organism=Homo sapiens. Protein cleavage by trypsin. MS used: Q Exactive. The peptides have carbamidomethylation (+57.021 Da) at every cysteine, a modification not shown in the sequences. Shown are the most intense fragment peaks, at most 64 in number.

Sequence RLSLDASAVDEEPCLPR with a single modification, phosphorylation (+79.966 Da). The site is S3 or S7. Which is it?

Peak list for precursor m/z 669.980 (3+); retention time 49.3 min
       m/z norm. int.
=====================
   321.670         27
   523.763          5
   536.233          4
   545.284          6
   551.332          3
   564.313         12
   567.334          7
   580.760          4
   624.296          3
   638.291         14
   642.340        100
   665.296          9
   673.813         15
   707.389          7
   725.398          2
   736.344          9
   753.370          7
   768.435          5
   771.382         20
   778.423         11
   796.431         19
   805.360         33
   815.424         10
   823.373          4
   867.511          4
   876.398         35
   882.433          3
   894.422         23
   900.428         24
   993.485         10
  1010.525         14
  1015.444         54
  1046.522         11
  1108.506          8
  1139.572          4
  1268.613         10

The peptide is RLS[+79.9663]LDASAVDEEPCLPR; the site is S3. When tested against b(5) at 665.296 and b(6) at 736.344, the placement at S3 holds and the placement at S7 does not.

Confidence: confident, 99%
What each peak is:
545.284 → y(4)
642.340 → y(5)
321.670 → y(5)^2
771.382 → y(6)
900.428 → y(7)
1015.444 → y(8)
665.296 → b(5)
736.344 → b(6)
823.373 → b(7)
894.422 → b(8)
993.485 → b(9)
1108.506 → b(10)
753.370 → y(6)-H2O
567.334 → b(5)-H3PO4
725.398 → b(7)-H3PO4
805.360 → b(7)-H2O
796.431 → b(8)-H3PO4
876.398 → b(8)-H2O
1010.525 → b(10)-H3PO4
1139.572 → b(11)-H3PO4
1268.613 → b(12)-H3PO4